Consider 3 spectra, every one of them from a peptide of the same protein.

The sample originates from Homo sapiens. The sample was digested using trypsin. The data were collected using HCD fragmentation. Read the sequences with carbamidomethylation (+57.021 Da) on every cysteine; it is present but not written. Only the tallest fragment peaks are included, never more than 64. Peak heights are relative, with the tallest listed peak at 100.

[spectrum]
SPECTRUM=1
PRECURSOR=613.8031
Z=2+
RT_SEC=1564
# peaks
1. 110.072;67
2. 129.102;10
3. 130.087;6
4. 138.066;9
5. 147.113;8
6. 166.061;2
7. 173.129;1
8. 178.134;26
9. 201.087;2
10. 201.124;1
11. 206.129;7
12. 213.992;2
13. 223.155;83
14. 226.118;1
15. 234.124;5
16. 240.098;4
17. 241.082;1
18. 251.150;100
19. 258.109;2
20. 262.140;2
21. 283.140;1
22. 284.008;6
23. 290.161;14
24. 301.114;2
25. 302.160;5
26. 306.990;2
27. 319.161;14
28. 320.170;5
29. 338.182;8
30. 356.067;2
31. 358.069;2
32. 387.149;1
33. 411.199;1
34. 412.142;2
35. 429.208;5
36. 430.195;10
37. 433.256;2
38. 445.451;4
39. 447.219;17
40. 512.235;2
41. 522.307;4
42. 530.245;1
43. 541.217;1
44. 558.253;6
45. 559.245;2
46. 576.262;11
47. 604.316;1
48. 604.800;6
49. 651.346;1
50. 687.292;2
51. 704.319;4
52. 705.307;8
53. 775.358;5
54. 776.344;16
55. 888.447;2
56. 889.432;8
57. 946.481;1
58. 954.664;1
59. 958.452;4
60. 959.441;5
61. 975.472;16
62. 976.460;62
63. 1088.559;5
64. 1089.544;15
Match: HLSIAQ(+0.98)EQGDK [very strong]
Assignments: 251.150: b2 | 223.155: a2 | 110.072: imm H | 976.460: y9 | 447.219: y4 | 776.344: y7 | 1089.544: y10 | 319.161: y3 | 576.262: y5 | 430.195: y4-17 | 129.102: y1-18 | 889.432: y8 | 338.182: b3 | 147.113: y1 | 705.307: y6 | 604.800: parent-18^2+ | 558.253: y5-18 | 130.087: y1-17 | 320.170: b3-18 | 959.441: y9-17 | 429.208: y4-18 | 958.452: y9-18 | 240.098: internal EQ-18 | 522.307: b5 | 687.292: y6-18 | 301.114: internal QGD | 433.256: b4-18 | 262.140: y2 | 258.109: internal EQ | 201.087: internal AQ(+0.98) | 173.129: internal LS-28 | 387.149: internal Q(+0.98)EQ | 651.346: b6 | 201.124: internal LS

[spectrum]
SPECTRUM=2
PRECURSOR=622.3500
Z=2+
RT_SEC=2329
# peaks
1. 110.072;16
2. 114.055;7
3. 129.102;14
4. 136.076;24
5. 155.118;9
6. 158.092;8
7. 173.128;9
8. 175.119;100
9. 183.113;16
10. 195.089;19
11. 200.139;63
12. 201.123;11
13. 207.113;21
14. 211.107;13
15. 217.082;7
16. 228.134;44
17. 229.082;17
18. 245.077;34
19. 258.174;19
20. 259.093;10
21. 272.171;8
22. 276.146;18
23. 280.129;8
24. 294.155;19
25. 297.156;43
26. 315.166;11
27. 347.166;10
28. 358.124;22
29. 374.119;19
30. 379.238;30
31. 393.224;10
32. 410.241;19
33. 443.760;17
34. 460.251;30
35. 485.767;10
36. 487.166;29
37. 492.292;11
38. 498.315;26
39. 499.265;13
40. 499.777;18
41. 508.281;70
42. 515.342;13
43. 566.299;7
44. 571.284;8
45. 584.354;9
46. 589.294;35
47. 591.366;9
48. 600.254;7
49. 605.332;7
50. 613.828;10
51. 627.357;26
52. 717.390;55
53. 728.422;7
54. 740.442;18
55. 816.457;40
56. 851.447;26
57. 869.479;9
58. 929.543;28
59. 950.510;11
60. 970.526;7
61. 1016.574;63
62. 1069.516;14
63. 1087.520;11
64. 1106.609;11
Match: NLSLVKELGDR [strong]
Assignments: 175.119: y1 | 1016.574: y9 | 200.139: a2 | 717.390: y6 | 228.134: b2 | 297.156: b3-18 | 816.457: y7 | 589.294: y5 | 460.251: y4 | 929.543: y8 | 410.241: b4-18 | 183.113: internal LS-18 | 211.107: b2-17 | 201.123: internal LS | 315.166: b3 | 347.166: y3 | 173.128: internal LS-28 | 158.092: y1-17 | 571.284: y5-18

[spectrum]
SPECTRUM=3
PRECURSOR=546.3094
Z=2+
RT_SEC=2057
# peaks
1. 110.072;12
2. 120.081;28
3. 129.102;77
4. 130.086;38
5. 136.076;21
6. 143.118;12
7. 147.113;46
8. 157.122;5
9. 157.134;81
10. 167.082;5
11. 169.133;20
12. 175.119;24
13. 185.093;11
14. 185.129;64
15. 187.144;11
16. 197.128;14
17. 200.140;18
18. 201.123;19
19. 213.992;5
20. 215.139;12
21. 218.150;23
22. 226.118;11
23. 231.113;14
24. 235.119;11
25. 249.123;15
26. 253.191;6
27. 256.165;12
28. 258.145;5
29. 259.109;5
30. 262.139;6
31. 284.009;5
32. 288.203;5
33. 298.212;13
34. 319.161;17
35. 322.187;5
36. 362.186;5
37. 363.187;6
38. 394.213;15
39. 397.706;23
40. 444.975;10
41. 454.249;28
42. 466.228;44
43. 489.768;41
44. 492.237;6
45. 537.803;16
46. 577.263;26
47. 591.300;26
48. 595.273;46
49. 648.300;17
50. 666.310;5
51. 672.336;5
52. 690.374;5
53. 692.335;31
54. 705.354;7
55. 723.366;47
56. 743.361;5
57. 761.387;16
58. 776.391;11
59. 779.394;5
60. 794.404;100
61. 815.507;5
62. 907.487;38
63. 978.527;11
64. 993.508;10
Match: LAIAKEFGDK [very strong]
Assignments: 794.404: y7 | 157.134: a2 | 129.102: y1-18 | 185.129: b2 | 723.366: y6 | 147.113: y1 | 595.273: y5 | 466.228: y4 | 489.768: y9^2+ | 907.487: y8 | 130.086: y1-17 | 120.081: imm F | 454.249: y8^2+ | 577.263: y5-18 | 397.706: y7^2+ | 200.140: internal AK | 319.161: y3 | 298.212: b3 | 256.165: internal AIA | 978.527: y9 | 776.391: y7-18 | 705.354: y6-18 | 262.139: y2 | 362.186: y6^2+ | 258.145: internal KE

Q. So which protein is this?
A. G-protein-signaling modulator 1 (GPSM1, Q86YR5).

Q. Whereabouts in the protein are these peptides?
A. HLSIAQEQGDK (132-142), NLSLVKELGDR (195-205), LAIAKEFGDK (236-245).

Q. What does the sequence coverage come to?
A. 32 out of 675 residues (5%).